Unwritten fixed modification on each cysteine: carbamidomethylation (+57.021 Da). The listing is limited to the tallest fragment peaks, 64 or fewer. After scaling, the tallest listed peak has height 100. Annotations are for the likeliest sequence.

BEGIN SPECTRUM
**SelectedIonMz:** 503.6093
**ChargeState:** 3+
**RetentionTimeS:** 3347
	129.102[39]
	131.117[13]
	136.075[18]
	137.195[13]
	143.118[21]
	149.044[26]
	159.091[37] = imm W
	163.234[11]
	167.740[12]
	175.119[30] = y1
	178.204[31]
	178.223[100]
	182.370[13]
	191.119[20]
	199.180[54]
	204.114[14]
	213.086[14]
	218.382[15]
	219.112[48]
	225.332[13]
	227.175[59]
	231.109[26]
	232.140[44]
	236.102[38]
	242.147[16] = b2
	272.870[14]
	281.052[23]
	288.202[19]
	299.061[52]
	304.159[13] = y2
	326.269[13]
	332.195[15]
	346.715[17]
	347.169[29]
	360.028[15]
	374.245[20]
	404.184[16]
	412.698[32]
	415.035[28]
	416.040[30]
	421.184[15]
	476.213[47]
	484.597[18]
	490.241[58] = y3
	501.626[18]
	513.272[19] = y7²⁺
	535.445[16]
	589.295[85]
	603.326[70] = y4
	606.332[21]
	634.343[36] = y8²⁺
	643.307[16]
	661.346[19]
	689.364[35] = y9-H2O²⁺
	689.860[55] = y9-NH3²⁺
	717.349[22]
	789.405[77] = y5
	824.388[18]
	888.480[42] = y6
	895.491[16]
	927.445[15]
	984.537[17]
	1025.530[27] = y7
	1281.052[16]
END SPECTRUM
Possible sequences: {"IQK(gg)HVWLWER": "99%"}
Calculated mass: 1507.8048 Da; Mass error: +0.8 ppm; Intensity explained: 28%; Bonds covered: 8 of 9; Order not fixed by the main ion series: I1-Q2

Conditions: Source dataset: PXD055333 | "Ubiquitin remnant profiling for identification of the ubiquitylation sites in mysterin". This one is from Homo sapiens. Sample conditions: strain: HEK293T; material: cells; genotype: mysterin RZ finger mutant (H4509A) overexpression; extract: K-ε-GG ubiquitin remnant peptide enrichment. The proteins underwent trypsin digestion. MS2 spectra: HCD, acquired on Orbitrap Fusion Lumos.